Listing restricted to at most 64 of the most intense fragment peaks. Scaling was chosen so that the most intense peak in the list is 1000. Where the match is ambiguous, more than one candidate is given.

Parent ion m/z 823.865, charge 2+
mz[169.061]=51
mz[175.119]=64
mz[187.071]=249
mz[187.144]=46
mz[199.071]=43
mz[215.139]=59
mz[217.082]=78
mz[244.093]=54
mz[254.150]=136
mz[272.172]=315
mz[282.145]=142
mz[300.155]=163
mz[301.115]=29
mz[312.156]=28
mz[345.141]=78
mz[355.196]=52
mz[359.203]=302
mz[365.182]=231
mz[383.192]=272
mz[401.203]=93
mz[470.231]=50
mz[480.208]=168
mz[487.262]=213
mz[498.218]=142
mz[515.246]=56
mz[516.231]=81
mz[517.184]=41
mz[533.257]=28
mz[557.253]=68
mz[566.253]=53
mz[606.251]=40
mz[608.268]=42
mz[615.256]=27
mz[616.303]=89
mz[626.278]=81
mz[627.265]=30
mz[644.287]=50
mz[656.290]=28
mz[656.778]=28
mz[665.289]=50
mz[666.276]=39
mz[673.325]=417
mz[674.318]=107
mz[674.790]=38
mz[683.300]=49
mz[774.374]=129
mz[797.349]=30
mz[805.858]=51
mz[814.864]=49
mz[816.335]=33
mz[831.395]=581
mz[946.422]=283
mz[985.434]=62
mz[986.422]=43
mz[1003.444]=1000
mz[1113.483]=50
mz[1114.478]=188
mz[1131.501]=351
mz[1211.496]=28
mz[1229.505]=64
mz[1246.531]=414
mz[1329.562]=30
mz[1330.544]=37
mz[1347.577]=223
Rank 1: EGLTDQGDGTGEQSPR (99%)
Modifications: none
Elemental formula: C64H103N21O30
Theoretical neutral mass: 1645.7180 Da
Share of listed intensity explained: 86%
Backbone bonds with an ion: 14 of 15
Protein's organism: Paracoccus denitrificans
Measured neutral mass: 1645.715 Da
Labelled peaks: 1003.444 -> y10, 831.395 -> y8, 673.325 -> y6, 1246.531 -> y12, 1131.501 -> y11, 272.172 -> y2, 359.203 -> y3, 946.422 -> y9, 383.192 -> b4-H2O, 187.071 -> b2, 1347.577 -> y13, 487.262 -> y4, 1114.478 -> y11-NH3, 300.155 -> b3, 282.145 -> b3-H2O, 498.218 -> b5-H2O, 774.374 -> y7, 401.203 -> b4, 616.303 -> y5, 626.278 -> b6-H2O, 516.231 -> b5, 217.082 -> int. TD, 345.141 -> int. TDQ, 557.253 -> y11-H2O^2+, 1229.505 -> y12-NH3, 175.119 -> y1, 985.434 -> y10-H2O, 215.139 -> int. LT, 244.093 -> int. DQ, 566.253 -> y11^2+, 169.061 -> b2-H2O, 1113.483 -> y11-H2O, 470.231 -> y4-NH3, 644.287 -> b6, 665.289 -> y13-H2O^2+, 814.864 -> prec-H2O^2+, 683.300 -> b7-H2O, 187.144 -> int. LT-CO, 199.071 -> int. TD-H2O, 986.422 -> y10-NH3, 1330.544 -> y13-NH3, 816.335 -> b8, 1329.562 -> y13-H2O, 627.265 -> b6-NH3, 301.115 -> int. DQG, 615.256 -> y12-NH3^2+

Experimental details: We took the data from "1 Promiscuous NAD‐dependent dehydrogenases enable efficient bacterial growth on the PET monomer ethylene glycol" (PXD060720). The sample was obtained from Paracoccus denitrificans SD1. Cell pellets lysed in detergent with heat and sonication, reduced (TCEP), alkylated (iodoacetamide), SP3 cleanup and tryptic digest, C18 desalting; nanoLC C18 reversed-phase, Orbitrap, data-independent acquisition. Sample details: material: cells. Protease: trypsin. Precursors were fragmented using HCD; instrument: Orbitrap Exploris 480.